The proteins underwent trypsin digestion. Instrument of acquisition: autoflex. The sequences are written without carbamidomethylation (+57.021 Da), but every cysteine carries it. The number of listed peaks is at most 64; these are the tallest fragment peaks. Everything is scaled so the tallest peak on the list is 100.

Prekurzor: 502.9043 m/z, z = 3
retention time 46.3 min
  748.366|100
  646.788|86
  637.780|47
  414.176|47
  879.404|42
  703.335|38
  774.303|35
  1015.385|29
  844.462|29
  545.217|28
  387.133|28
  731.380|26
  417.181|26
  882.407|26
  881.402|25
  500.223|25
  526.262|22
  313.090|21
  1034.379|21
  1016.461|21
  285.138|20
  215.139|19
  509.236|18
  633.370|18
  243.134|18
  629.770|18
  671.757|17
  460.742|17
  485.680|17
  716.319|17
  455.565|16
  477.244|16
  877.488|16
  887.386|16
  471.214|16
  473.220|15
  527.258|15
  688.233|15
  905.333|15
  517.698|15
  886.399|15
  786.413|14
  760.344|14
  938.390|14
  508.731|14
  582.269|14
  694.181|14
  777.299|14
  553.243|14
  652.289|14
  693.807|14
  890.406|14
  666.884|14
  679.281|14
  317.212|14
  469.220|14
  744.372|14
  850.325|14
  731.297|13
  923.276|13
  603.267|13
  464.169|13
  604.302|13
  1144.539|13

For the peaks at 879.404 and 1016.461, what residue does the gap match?
The residue mass of histidine (H) is 137.059, which matches the gap of 137.057.

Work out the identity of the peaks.
748.366 (y7) | 879.404 (y8 +M) | 1016.461 (y9 +H) | 508.731 (y9++) | 582.269 (y10++ +F) | 646.788 (y11++ +E) | 703.335 (y12++ +I) | 215.139 (b2 +TI) | 500.223 (y9-NH3++) | 637.780 (y11-H2O++) | 414.176 (int(EFH)) | 527.258 (int(IEFH)) | 545.217 (int(EFHM))

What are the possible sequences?
TIEFHMGGNMELK 0.99

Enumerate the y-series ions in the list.
y7, y8, y9, y10, y11 and y12.